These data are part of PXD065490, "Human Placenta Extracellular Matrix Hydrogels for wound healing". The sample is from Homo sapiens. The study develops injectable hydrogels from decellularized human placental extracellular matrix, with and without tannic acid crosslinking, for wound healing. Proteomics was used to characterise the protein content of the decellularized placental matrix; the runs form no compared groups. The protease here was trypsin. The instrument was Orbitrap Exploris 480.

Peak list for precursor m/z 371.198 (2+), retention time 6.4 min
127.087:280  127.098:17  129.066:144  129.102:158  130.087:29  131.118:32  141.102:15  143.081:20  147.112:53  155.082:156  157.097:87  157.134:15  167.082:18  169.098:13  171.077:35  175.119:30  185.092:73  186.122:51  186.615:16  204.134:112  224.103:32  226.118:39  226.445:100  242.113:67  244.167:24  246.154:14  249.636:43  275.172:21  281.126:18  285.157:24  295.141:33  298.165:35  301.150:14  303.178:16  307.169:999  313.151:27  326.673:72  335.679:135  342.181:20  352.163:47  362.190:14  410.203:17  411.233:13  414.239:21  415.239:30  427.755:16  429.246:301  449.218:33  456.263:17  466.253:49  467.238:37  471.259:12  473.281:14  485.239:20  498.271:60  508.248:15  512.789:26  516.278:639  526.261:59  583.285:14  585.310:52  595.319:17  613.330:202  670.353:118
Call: AGPSGPAGK
Est. probability: 99%
Other contenders: nothing close
Modifications: none
Molecular formula: C31H52N10O11
Intensity explained: 85%
Bonds covered: 8 of 8
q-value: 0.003
From protein: Collagen alpha-2(I) chain (COL1A2, P08123)
Position in protein: 1056-1064
Neutral mass: 740.381 Da
Termini: one end was not made by the enzyme
Peak annotations: 307.169 (y7²⁺); 516.278 (y6); 429.246 (y5); 127.087 (internal-GP-CO); 613.330 (y7); 129.102 (y1-H2O); 155.082 (internal-GP); 129.066 (b2); 335.679 (y8²⁺); 670.353 (y8); 204.134 (y2); 157.097 (internal-PS-CO); 185.092 (internal-PS); 326.673 (y8-H2O²⁺); 242.113 (internal-GPS); 498.271 (y6-H2O); 147.112 (y1); 186.122 (y2-H2O); 352.163 (b5-H2O); 249.636 (y6-H2O²⁺); 226.118 (b3); 298.165 (y7-H2O²⁺); 295.141 (b4-H2O); 449.218 (b6-H2O); 224.103 (internal-GPS-H2O); 130.087 (y1-NH3); 313.151 (b4); 285.157 (a4); 275.172 (y3); 167.082 (internal-PS-H2O); 410.203 (internal-PSGPA); 595.319 (y7-H2O); 186.615 (y4²⁺); 141.102 (internal-PA-CO); 362.190 (parent-H2O²⁺); 169.098 (internal-PA)